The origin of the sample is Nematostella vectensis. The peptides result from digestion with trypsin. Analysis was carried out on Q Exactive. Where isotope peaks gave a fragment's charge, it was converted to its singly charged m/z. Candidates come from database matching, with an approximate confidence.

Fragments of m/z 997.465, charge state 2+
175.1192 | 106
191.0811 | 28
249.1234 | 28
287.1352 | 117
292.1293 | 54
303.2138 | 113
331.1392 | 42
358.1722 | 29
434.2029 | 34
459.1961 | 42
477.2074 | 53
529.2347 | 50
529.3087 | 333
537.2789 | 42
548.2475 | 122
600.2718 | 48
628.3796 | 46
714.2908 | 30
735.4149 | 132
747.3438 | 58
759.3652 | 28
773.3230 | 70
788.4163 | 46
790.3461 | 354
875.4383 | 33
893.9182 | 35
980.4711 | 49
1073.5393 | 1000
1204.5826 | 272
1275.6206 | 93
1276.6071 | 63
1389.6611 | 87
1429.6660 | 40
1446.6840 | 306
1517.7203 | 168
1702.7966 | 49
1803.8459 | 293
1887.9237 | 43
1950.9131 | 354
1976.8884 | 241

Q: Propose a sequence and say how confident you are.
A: [Carbamyl]-FTGQAGNAMPTSC[Carbamidomethyl]VPEKR
Confidence: 0.85

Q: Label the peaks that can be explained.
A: {"175.1192": "y(1) +R", "303.2138": "y(2) +K", "529.3087": "y(4) +PE", "628.3796": "y(5) +V", "788.4163": "y(6) +C[Carbamidomethyl]", "875.4383": "y(7) +S", "1073.5393": "y(9) +PT", "537.2789": "y(9)++", "1204.5826": "y(10) +M", "1275.6206": "y(11) +A", "1389.6611": "y(12) +N", "1446.6840": "y(13) +G", "1517.7203": "y(14) +A", "759.3652": "y(14)++", "1702.7966": "y(16) +GQ", "1803.8459": "y(17) +T", "191.0811": "b(1) +[Carbamyl]-F", "292.1293": "b(2) +T", "477.2074": "b(4) +GQ", "548.2475": "b(5) +A", "790.3461": "b(8) +GNA", "1429.6660": "y(13)-NH3", "893.9182": "y(17)-NH3++", "331.1392": "b(3)-H2O", "459.1961": "b(4)-H2O", "773.3230": "b(8)-NH3", "287.1352": "int(TGQ)", "358.1722": "int(TGQA)"}

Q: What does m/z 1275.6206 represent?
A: The identity of the m/z 1275.6206 peak is y(11): the last 11 residues (AMPTSCVPEKR), charge 1+.